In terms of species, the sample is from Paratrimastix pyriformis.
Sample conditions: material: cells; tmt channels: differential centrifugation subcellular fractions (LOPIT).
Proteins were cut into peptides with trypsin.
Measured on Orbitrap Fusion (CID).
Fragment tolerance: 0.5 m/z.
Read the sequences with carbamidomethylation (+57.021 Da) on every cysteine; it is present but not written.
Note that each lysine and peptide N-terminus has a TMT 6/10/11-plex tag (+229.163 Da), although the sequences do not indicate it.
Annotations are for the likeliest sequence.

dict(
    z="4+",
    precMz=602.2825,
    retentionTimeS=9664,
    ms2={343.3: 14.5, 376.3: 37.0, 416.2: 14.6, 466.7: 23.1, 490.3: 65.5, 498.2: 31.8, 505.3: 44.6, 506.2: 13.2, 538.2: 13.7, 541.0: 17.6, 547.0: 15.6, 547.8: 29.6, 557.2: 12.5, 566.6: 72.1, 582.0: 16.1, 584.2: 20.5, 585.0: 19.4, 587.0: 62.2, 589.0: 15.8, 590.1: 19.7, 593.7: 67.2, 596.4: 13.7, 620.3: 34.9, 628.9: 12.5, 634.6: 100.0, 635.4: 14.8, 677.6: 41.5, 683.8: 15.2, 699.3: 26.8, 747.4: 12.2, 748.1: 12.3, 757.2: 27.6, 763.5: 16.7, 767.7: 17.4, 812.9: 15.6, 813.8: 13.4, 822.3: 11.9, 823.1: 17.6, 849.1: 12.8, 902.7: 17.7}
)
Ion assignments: b1 (343.3); y1 (376.3); b2 (490.3); y2 (505.3); y2 M+1 (506.2); y3 or y8^2 (620.3); y10^2 (699.3); b4 (763.5); y12^2 (822.3)
Peptide: IFICMDSAASEFFDEK with a calcium ion in place of two protons (+37.947 Da) (unlocalised)
Estimated probability: 0.90
Other contenders: n/a
Source protein: phosphopyruvate hydratase (PAPYR_1396, A0SNX4)
Measured neutral mass: 2405.101 Da